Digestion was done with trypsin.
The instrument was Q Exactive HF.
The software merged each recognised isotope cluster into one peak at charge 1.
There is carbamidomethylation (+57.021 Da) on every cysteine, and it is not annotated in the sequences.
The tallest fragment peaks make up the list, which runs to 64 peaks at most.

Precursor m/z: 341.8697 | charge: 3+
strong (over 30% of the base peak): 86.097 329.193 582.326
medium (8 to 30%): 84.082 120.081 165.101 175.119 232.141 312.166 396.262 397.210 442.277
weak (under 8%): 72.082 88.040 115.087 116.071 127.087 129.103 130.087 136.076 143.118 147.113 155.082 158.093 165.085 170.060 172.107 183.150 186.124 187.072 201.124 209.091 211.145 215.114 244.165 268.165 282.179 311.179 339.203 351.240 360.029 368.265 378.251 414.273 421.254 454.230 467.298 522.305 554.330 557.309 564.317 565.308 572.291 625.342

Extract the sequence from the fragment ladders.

The precursor is at m/z 341.8697, its charge is 3+, and its neutral mass is 1022.587 Da.

y ions, from the C-terminus, starting at water plus a proton (19.018):
y1 175.119: +156.101 = R
y2 232.141: +57.022 = G
y3 329.193: +97.052 = P
y4 442.277: +113.084 = L/I
y5 557.309: +115.032 = D
How far from the last y ion to MH+? 466.29 = a gap of unknown composition

The b series goes from the N-terminus, and its starting value is a proton (1.007):
b2 186.124: +185.117 = a gap (could be G + K, in either order)
b4 396.262: +210.138 = a gap (could be L/I + P, in either order)
b5 467.298: +71.036 = A
b6 582.326: +115.028 = D

Reading, N- to C-terminus: [gap 185.117][gap 210.138]ADLPGR (unresolved stretches are given as masses). Mass does not tell L from I, so L stands for either.

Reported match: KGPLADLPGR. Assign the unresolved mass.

185.117 = KG (calculated 185.116)
210.138 = PL (calculated 210.137)
The whole peptide comes to 1022.587 Da, against 1022.587 measured.

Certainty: 0.99
Matched peaks:
imm. K-17	84.08
imm. L/I	86.10
imm. D	88.04
int. GP-28	127.09
int. GP	155.08
y1-17	158.09
y3^2+	165.10
y1	175.12
int. PL-28	183.15
b2	186.12
int. AD	187.07
int. PL	211.15
y2-17	215.11
y2	232.14
int. GPL	268.17
int. PLA	282.18
y3-17	312.17
y3	329.19
b7-18^2+	339.20
a4	368.27
b4-18	378.25
b4	396.26
int. PLAD	397.21
y4	442.28
b5	467.30
a6	554.33
y5	557.31
b6-18	564.32
b6	582.33